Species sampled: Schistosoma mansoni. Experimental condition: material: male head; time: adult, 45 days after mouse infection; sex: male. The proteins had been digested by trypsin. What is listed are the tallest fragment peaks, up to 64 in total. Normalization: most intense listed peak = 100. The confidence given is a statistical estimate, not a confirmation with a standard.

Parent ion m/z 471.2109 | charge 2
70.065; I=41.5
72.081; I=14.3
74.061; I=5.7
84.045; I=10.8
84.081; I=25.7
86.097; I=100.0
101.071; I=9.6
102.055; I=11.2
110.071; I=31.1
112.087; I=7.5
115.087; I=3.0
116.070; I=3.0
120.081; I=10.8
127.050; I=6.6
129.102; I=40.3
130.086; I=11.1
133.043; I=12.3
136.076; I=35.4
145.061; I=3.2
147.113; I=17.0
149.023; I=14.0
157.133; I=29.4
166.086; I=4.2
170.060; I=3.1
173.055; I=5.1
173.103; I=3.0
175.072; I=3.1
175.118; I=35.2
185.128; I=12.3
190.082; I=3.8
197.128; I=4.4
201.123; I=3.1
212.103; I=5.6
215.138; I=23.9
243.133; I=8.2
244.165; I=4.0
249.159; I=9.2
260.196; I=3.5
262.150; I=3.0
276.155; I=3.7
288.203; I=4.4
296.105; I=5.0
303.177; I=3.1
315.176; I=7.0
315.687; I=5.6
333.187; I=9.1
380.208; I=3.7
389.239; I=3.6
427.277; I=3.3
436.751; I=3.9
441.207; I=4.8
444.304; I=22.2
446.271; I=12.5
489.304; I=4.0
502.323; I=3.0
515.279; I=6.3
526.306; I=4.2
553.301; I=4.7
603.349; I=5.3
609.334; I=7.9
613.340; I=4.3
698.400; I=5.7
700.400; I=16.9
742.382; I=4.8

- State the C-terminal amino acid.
  Arginine (R)

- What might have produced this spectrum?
  1) GDC[Carbamidomethyl]YLASR: 0.99

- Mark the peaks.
  immonium L/I at 86.097, immonium R-NH3 at 112.087, immonium C(cam) at 133.043, immonium Y at 136.076, a2 at 145.061, b2 at 173.055, y1 at 175.118, y2 at 262.150, y3-H2O at 315.176, y3 at 333.187, y4 at 446.271, y5 at 609.334

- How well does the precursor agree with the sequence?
  Theory gives m/z 471.2109; the error is then 0.0 ppm.

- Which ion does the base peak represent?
  Peak at m/z 86.097, assigned immonium L/I: the immonium ion of leucine or isoleucine.

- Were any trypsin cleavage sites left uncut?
  Zero.